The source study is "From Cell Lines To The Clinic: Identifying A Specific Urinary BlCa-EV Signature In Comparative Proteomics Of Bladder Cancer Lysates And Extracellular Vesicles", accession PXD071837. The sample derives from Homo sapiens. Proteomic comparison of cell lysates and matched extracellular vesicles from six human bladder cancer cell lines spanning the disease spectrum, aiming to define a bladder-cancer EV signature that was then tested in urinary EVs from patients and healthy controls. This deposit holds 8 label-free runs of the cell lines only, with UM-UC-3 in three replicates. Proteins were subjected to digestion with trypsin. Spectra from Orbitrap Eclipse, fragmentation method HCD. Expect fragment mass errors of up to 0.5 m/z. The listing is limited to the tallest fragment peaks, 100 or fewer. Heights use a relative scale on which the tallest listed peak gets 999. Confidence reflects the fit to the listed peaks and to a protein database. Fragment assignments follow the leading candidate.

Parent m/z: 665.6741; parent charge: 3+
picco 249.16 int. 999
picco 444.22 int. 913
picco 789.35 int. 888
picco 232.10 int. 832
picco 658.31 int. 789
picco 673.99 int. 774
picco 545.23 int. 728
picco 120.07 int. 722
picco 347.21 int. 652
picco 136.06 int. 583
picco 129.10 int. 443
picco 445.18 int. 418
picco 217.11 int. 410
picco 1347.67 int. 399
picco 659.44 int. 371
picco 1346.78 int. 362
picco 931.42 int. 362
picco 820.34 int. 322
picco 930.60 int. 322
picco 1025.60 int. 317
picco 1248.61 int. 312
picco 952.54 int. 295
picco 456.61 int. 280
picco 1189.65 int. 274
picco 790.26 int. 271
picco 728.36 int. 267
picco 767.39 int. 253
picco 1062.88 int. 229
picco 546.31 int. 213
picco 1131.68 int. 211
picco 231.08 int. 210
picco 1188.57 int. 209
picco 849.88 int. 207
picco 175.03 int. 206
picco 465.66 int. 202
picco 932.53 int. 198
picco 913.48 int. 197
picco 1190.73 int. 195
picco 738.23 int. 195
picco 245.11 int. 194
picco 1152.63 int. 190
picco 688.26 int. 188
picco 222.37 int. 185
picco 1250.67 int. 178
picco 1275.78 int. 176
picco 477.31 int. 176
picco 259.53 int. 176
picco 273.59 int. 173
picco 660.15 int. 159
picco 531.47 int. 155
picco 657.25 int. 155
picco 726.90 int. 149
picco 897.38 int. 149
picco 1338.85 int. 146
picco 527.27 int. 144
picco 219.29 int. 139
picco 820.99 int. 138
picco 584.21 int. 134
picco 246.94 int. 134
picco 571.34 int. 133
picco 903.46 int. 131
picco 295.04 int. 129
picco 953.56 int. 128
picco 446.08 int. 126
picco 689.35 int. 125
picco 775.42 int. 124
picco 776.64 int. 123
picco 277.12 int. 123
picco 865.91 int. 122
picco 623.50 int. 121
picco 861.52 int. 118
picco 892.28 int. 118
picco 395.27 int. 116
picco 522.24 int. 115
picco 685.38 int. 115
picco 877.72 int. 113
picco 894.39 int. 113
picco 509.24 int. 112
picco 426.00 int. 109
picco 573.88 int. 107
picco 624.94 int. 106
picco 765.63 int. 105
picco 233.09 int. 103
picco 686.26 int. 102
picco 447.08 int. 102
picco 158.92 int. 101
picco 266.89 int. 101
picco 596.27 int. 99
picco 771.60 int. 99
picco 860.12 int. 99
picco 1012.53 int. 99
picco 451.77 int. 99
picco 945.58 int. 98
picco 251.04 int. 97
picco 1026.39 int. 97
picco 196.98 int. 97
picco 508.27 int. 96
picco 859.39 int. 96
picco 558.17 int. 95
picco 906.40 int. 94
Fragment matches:
- 175.03: y1 +R
- 232.10: y2 +G
- 347.21: y3 +N[Deamidated]
- 444.22: y4 +P
- 545.23: y5 +T
- 658.31: y6 +I
- 789.35: y7 +M
- 395.27: y7²⁺
- 952.54: y8 +Y
- 1152.63: y10 +SI
- 1346.78: y12 +PP
- 673.99: y12²⁺
- 738.23: y13²⁺ +K
- 860.12: y15²⁺ +PF
- 277.12: b2 +EF
- 930.60: b8
- 465.66: b8²⁺
- 522.24: b9²⁺ +I
- 527.27: y5-H2O
- 728.36: b6-H2O
- 1188.57: b10-H2O
- 249.16: a2
- 120.07: immonium F
- 136.06: immonium Y
- 546.31: y5 M+1
- 659.44: y6 M+1
- 790.26: y7 M+1
- 953.56: y8 M+1
ID: EFPFKPPSIYMITPN[Deamidated]GR, 98%
Formula: C94H139N21O25S
Intensity explained: 49%
Cleavages seen: 13 of 16
Source protein: Ubiquitin-conjugating enzyme E2 J2 (UBE2J2, Q8N2K1)
Position in protein: 70-86
Taxon: Homo sapiens
Neutral mass: 1994.000 Da